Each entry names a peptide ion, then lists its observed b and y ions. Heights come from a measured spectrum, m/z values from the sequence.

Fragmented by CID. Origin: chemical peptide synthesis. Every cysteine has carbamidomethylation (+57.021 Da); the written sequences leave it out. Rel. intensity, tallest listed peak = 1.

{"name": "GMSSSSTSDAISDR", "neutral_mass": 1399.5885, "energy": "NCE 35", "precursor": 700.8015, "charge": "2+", "Mz": [363.133, 377.178, 450.165, 490.262, 519.739, 537.197, 561.299, 563.255, 638.245, 672.291, 676.326, 725.277, 763.358, 864.406, 911.341, 951.438, 1024.425, 1038.470, 1111.457, 1125.502, 1226.484], "intensity": [0.075, 1.000, 0.053, 0.092, 0.054, 0.148, 0.229, 0.028, 0.149, 0.171, 0.755, 0.034, 0.203, 0.294, 0.152, 0.347, 0.235, 0.450, 0.082, 0.118, 0.227], "ion": ["b4", "y3", "b5", "y4", "y10(2+)", "b6", "y5", "y11(2+)", "b7", "y13(2+)", "y6", "b8", "y7", "y8", "b10", "y9", "b11", "y10", "b12", "y11", "b13"]}

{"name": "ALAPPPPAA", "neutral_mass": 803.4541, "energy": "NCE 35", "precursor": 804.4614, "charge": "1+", "Mz": [258.145, 353.218, 355.198, 450.271, 452.250, 547.324, 549.303, 620.340, 644.377, 715.414, 733.424], "intensity": [0.007, 0.001, 0.085, 0.003, 0.089, 0.009, 1.000, 0.102, 0.002, 0.051, 0.003], "ion": ["y3", "b4", "y4", "b5", "y5", "b6", "y6", "y7", "b7", "b8", "y8"]}

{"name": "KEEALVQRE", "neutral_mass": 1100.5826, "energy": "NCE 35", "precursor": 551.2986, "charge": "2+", "Mz": [258.145, 266.148, 286.158, 304.162, 335.692, 358.208, 387.187, 399.721, 422.730, 432.220, 458.225, 477.772, 487.251, 531.289, 571.309, 644.373, 670.377, 715.410, 798.436, 844.452, 954.537, 973.495], "intensity": [0.156, 0.039, 0.001, 0.083, 0.047, 0.056, 0.143, 0.065, 0.388, 0.284, 0.096, 1.000, 0.420, 0.544, 0.112, 0.307, 0.191, 0.395, 0.047, 0.820, 0.641, 0.917], "ion": ["b2", "y4(2+)", "b5(2+)", "y2", "b6(2+)", "y6(2+)", "b3", "b7(2+)", "y7(2+)", "y3", "b4", "b8(2+)", "y8(2+)", "y4", "b5", "y5", "b6", "y6", "b7", "y7", "b8", "y8"]}

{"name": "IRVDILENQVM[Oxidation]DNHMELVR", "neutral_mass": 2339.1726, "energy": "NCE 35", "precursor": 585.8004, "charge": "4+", "Mz": [175.119, 185.134, 194.139, 262.143, 270.192, 274.187, 299.190, 300.157, 324.181, 338.499, 355.732, 369.261, 387.271, 387.511, 392.710, 420.253, 420.534, 449.732, 463.220, 477.274, 484.288, 501.234, 507.245, 516.314, 541.304, 544.249, 565.282, 580.763, 590.838, 597.372, 630.297, 647.354, 651.977, 657.980, 664.356, 689.671, 691.003, 694.326, 710.456, 721.869, 722.694, 743.037, 751.348, 778.891, 784.413, 815.869, 839.499, 847.420, 872.411, 898.456, 912.940, 953.541, 977.461, 986.467, 1013.483, 1036.001, 1081.600, 1083.538, 1160.519, 1180.668], "intensity": [0.036, 0.037, 0.003, 0.009, 0.027, 0.020, 0.033, 0.018, 0.020, 0.015, 0.233, 0.042, 0.066, 0.066, 0.026, 0.404, 0.404, 0.220, 0.113, 0.152, 0.173, 0.574, 0.115, 0.074, 1.000, 0.228, 0.148, 0.014, 0.031, 0.390, 0.815, 0.055, 0.024, 0.025, 0.050, 0.024, 0.058, 0.318, 0.340, 0.070, 0.049, 0.178, 0.856, 0.066, 0.052, 0.262, 0.259, 0.016, 0.028, 0.025, 0.007, 0.033, 0.005, 0.045, 0.007, 0.001, 0.032, 0.005, 0.001, 0.005], "ion": ["y1", "b3(2+)", "y3(2+)", "y6(3+)", "b2", "y2", "b5(2+)", "y7(3+)", "y5(2+)", "y8(3+)", "b6(2+)", "b3", "y3", "y9(3+)", "y6(2+)", "b7(2+)", "y10(3+)", "y7(2+)", "y11(3+)", "b8(2+)", "b4", "y12(3+)", "y8(2+)", "y4", "b9(2+)", "y13(3+)", "b14(3+)", "y9(2+)", "b10(2+)", "b5", "y10(2+)", "y5", "b16(3+)", "y16(3+)", "b11(2+)", "b17(3+)", "y17(3+)", "y11(2+)", "b6", "b12(2+)", "b18(3+)", "y18(3+)", "y12(2+)", "b13(2+)", "y6", "y13(2+)", "b7", "b14(2+)", "y14(2+)", "y7", "b15(2+)", "b8", "b16(2+)", "y16(2+)", "y8", "y17(2+)", "b9", "b18(2+)", "y9", "b10"]}

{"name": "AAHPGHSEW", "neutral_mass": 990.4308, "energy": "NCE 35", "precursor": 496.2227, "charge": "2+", "Mz": [143.081, 189.100, 205.097, 280.140, 286.140, 308.130, 329.656, 334.140, 356.656, 377.193, 394.178, 421.172, 425.186, 434.215, 460.704, 558.231, 571.274, 615.252, 658.306, 712.305, 787.348, 849.364, 920.401], "intensity": [0.006, 0.025, 0.288, 0.539, 0.022, 0.006, 0.036, 0.029, 0.008, 0.027, 0.700, 0.090, 0.685, 0.019, 0.048, 0.022, 0.269, 0.026, 0.105, 1.000, 0.516, 0.056, 0.003], "ion": ["b2", "b4(2+)", "y1", "b3", "b6(2+)", "y5(2+)", "b7(2+)", "y2", "y6(2+)", "b4", "b8(2+)", "y3", "y7(2+)", "b5", "y8(2+)", "y4", "b6", "y5", "b7", "y6", "b8", "y7", "y8"]}

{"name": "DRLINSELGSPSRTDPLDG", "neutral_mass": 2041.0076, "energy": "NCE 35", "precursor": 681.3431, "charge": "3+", "Mz": [191.066, 272.135, 304.150, 350.193, 385.219, 387.193, 401.203, 414.714, 430.709, 471.256, 479.235, 498.303, 499.767, 516.230, 522.751, 543.283, 551.262, 591.809, 607.804, 612.346, 617.278, 635.325, 672.326, 699.378, 713.376, 715.842, 763.900, 773.379, 821.413, 828.421, 829.405, 860.411, 869.940, 885.947, 926.482, 941.505, 957.464, 998.527, 1044.496, 1085.559, 1101.517, 1214.601, 1269.643, 1425.745, 1430.676], "intensity": [0.005, 0.006, 0.007, 0.003, 0.008, 0.006, 0.175, 0.019, 0.007, 0.069, 0.112, 0.027, 0.064, 0.042, 0.070, 0.293, 0.087, 0.028, 0.090, 0.108, 0.069, 0.060, 0.076, 0.016, 0.104, 0.013, 0.153, 0.025, 0.799, 0.106, 0.044, 0.045, 0.096, 0.023, 1.000, 0.075, 0.165, 0.035, 0.027, 0.084, 0.036, 0.004, 0.001, 0.001, 0.001], "ion": ["y2", "b2", "y3", "b6(2+)", "b3", "y7(2+)", "y4", "b7(2+)", "y8(2+)", "b8(2+)", "y9(2+)", "b4", "b9(2+)", "y5", "y10(2+)", "b10(2+)", "y11(2+)", "b11(2+)", "y12(2+)", "b5", "y6", "b12(2+)", "y13(2+)", "b6", "b13(2+)", "y14(2+)", "b14(2+)", "y7", "b15(2+)", "b7", "y16(2+)", "y8", "b16(2+)", "y17(2+)", "b17(2+)", "b8", "y9", "b9", "y10", "b10", "y11", "y12", "b12", "b13", "y14"]}

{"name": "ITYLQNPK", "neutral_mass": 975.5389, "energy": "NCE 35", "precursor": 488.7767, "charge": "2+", "Mz": [147.113, 215.139, 244.166, 300.179, 358.208, 378.202, 381.711, 432.235, 599.351, 619.345, 733.388, 762.414, 830.441, 863.462], "intensity": [0.002, 0.276, 0.025, 0.001, 0.084, 0.048, 0.148, 0.047, 0.176, 0.036, 0.013, 1.000, 0.003, 0.104], "ion": ["y1", "b2", "y2", "y5(2+)", "y3", "b3", "y6(2+)", "y7(2+)", "y5", "b5", "b6", "y6", "b7", "y7"]}

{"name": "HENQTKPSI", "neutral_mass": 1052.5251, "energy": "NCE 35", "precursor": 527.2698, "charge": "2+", "Mz": [219.134, 255.109, 267.109, 316.187, 337.198, 381.152, 394.219, 418.206, 444.282, 461.723, 509.210, 545.329, 610.258, 673.388, 738.353, 787.431, 835.406, 916.473, 922.438], "intensity": [0.099, 0.001, 0.272, 0.892, 0.001, 0.040, 0.001, 0.116, 0.120, 0.188, 0.448, 0.047, 0.211, 0.035, 1.000, 0.403, 0.005, 0.188, 0.003], "ion": ["y2", "b4(2+)", "b2", "y3", "y6(2+)", "b3", "y7(2+)", "b7(2+)", "y4", "b8(2+)", "b4", "y5", "b5", "y6", "b6", "y7", "b7", "y8", "b8"]}

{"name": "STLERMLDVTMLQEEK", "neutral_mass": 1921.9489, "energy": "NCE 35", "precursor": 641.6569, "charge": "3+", "Mz": [189.087, 203.103, 267.132, 276.155, 294.161, 302.171, 323.674, 359.681, 389.194, 405.198, 416.223, 431.214, 439.718, 473.737, 489.252, 523.271, 533.257, 546.766, 573.795, 587.315, 603.308, 639.315, 646.341, 668.828, 695.857, 718.355, 746.879, 759.886, 777.381, 811.400, 824.408, 831.439, 867.942, 878.429, 888.929, 918.466, 946.466, 977.497, 1045.535, 1092.524, 1146.582, 1205.608, 1277.623, 1390.707, 1518.766], "intensity": [0.017, 0.007, 0.003, 0.113, 0.022, 0.030, 0.031, 0.032, 0.165, 0.358, 0.150, 0.090, 0.410, 0.117, 0.228, 0.821, 0.722, 0.128, 1.000, 0.105, 0.159, 0.003, 0.604, 0.031, 0.649, 0.116, 0.082, 0.590, 0.866, 0.170, 0.201, 0.203, 0.608, 0.802, 0.432, 0.042, 0.255, 0.120, 0.386, 0.211, 0.117, 0.007, 0.072, 0.012, 0.004], "ion": ["b2", "y3(2+)", "y4(2+)", "y2", "b5(2+)", "b3", "y5(2+)", "b6(2+)", "y6(2+)", "y3", "b7(2+)", "b4", "y7(2+)", "b8(2+)", "y8(2+)", "b9(2+)", "y4", "y9(2+)", "b10(2+)", "b5", "y10(2+)", "b11(2+)", "y5", "y11(2+)", "b12(2+)", "b6", "y12(2+)", "b13(2+)", "y6", "y13(2+)", "b14(2+)", "b7", "y14(2+)", "y7", "b15(2+)", "y15(2+)", "b8", "y8", "b9", "y9", "b10", "y10", "b11", "b12", "b13"]}

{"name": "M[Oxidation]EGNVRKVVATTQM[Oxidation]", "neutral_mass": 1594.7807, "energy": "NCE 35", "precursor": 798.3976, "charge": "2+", "Mz": [277.085, 294.112, 334.107, 395.159, 416.211, 447.242, 448.150, 496.207, 525.292, 547.218, 567.244, 601.322, 651.845, 660.359, 666.313, 703.319, 715.875, 724.880, 765.381, 831.414, 893.476, 930.483, 1029.551, 1049.577, 1100.588, 1148.646, 1201.636, 1262.688, 1302.683, 1319.710, 1430.742, 1448.753], "intensity": [0.115, 0.116, 0.036, 0.203, 0.007, 0.026, 0.053, 0.208, 0.004, 0.102, 0.234, 0.065, 0.100, 0.609, 0.345, 0.092, 0.506, 0.165, 0.272, 0.139, 0.039, 0.499, 1.000, 0.088, 0.630, 0.053, 0.304, 0.007, 0.163, 0.012, 0.028, 0.004], "ion": ["b2", "y2", "b3", "y3", "b7(2+)", "y8(2+)", "b4", "y4", "y9(2+)", "b5", "y5", "b11(2+)", "b12(2+)", "y12(2+)", "y6", "b6", "b13(2+)", "y13(2+)", "y7", "b7", "y8", "b8", "b9", "y9", "b10", "y10", "b11", "y11", "b12", "y12", "b13", "y13"]}

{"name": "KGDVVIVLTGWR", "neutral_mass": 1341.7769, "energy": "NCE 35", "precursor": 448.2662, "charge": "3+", "Mz": [151.079, 175.119, 186.124, 209.614, 250.147, 260.137, 301.151, 306.689, 316.679, 356.224, 361.198, 366.214, 400.219, 412.766, 418.220, 422.756, 463.289, 472.290, 491.800, 499.287, 519.267, 579.338, 584.840, 607.848, 612.372, 632.352, 711.440, 731.420, 824.524, 844.504, 925.572, 982.593], "intensity": [0.001, 0.014, 0.003, 0.002, 0.010, 0.130, 0.006, 0.074, 0.268, 0.526, 0.113, 0.150, 0.030, 1.000, 0.827, 0.040, 0.779, 0.001, 0.062, 0.187, 0.674, 0.002, 0.020, 0.035, 0.348, 0.236, 0.419, 0.060, 0.138, 0.003, 0.003, 0.001], "ion": ["b3(2+)", "y1", "b2", "y3(2+)", "b5(2+)", "y4(2+)", "b3", "b6(2+)", "y5(2+)", "b7(2+)", "y2", "y6(2+)", "b4", "b8(2+)", "y3", "y7(2+)", "b9(2+)", "y8(2+)", "b10(2+)", "b5", "y4", "y10(2+)", "b11(2+)", "y11(2+)", "b6", "y5", "b7", "y6", "b8", "y7", "b9", "b10"]}

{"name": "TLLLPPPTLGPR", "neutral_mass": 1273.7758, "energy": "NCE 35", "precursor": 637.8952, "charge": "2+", "Mz": [215.139, 272.172, 328.223, 329.193, 369.219, 417.745, 441.307, 442.277, 474.287, 530.829, 538.360, 543.325, 587.371, 640.378, 732.465, 737.430, 833.513, 834.483, 946.597, 947.567, 1003.619, 1060.651, 1100.671], "intensity": [0.053, 0.001, 0.238, 0.029, 0.015, 0.202, 0.313, 0.037, 0.064, 0.043, 0.017, 0.006, 0.004, 0.001, 0.003, 0.030, 0.005, 1.000, 0.005, 0.044, 0.001, 0.017, 0.001], "ion": ["b2", "y2", "b3", "y3", "y7(2+)", "y8(2+)", "b4", "y4", "y9(2+)", "y10(2+)", "b5", "y5", "y11(2+)", "y6", "b7", "y7", "b8", "y8", "b9", "y9", "b10", "y10", "b11"]}